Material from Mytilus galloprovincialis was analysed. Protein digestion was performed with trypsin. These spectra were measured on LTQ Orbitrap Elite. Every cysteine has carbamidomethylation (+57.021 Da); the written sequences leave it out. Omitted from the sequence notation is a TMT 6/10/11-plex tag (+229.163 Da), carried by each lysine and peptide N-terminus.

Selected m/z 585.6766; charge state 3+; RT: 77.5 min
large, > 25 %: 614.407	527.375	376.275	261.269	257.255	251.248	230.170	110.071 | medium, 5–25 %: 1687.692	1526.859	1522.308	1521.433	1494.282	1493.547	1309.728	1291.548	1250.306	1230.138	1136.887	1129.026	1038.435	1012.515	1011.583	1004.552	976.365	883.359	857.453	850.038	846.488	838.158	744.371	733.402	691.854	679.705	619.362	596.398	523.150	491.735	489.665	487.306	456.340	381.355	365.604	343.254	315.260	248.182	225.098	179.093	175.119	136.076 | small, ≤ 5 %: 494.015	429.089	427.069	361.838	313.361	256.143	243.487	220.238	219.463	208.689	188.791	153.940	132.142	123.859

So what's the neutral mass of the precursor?
1754.008 Da = 3 × (m/z − 1.00728).

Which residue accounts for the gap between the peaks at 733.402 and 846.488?
Between the peaks lies a gap of 113.086, matching leucine or isoleucine (L/I), for which the residue mass is 113.084.

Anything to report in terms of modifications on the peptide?
Modifications to report: none.

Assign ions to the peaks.
y1 = 376.275, y3 = 619.362, y4 = 733.402, y5 = 846.488, y7 = 1004.552, b1 = 343.254, b2 = 456.340, b3 = 527.375, b4 = 614.407, y2-H2O = 487.306, b4-H2O = 596.398, a1 = 315.260, imm H = 110.071, intact tag = 230.170

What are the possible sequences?
LIASHSALNNEK
Assignment confidence: 0.99

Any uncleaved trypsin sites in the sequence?
No site was missed.

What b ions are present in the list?
b1, b2, b3 and b4.

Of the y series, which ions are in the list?
y1, y3, y4, y5 and y7.

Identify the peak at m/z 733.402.
The peak at m/z 733.402 is y4: the last 4 residues (NNEK), charge 1+.